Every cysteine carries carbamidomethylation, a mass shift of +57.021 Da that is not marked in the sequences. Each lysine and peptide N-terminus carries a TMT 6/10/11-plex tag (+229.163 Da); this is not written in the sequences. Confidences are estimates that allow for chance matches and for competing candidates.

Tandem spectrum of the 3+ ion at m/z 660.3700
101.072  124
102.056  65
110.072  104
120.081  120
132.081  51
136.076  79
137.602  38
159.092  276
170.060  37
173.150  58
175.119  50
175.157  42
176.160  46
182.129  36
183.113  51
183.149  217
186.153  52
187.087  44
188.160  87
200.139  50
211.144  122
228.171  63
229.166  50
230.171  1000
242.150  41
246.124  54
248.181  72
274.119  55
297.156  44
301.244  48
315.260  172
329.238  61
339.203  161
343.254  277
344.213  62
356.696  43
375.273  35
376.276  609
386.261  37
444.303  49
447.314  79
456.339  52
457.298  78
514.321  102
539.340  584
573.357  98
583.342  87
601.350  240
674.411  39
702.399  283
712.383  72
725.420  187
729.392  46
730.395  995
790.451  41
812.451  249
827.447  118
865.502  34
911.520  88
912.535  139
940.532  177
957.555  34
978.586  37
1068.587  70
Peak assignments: 376.28 [y1 +K]; 539.34 [y2 +Y]; 725.42 [y3 +W]; 812.45 [y4 +S]; 911.52 [y5 +V]; 343.25 [b1 +I]; 457.30 [b2 +N]; 514.32 [b3 +G]; 601.35 [b4 +S]; 730.40 [b5 +E]; 827.45 [b6 +P]; 940.53 [b7 +L]; 1068.59 [b8 +Q]; 583.34 [b4-H2O]; 712.38 [b5-H2O]; 315.26 [a1]; 573.36 [a4]; 702.40 [a5]; 912.54 [a7]; 183.15 [int PL-CO]; 211.14 [int PL]; 242.15 [int LQ]; 246.12 [int SW-CO]; 274.12 [int SW]; 339.20 [int PLQ]; 101.07 [Q immonium]; 102.06 [E immonium]; 136.08 [Y immonium]; 159.09 [W immonium]; 230.17 [whole tag]
Peptide: INGSEPLQVSWYK
Match probability: 0.90
Calculated monoisotopic mass: 1978.0930 Da | Precursor mass error: -2.4 ppm | Bonds covered: 12 of 12 | Source protein: Titin (Ttn, A2ASS6) | Measured neutral mass: 1978.088 Da

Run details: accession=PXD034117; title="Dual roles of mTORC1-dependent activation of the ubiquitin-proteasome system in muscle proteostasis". The sample material stems from Mus musculus. Experimental condition: material: skeletal muscle. Digestion protease: trypsin. The instrument used was Q Exactive HF.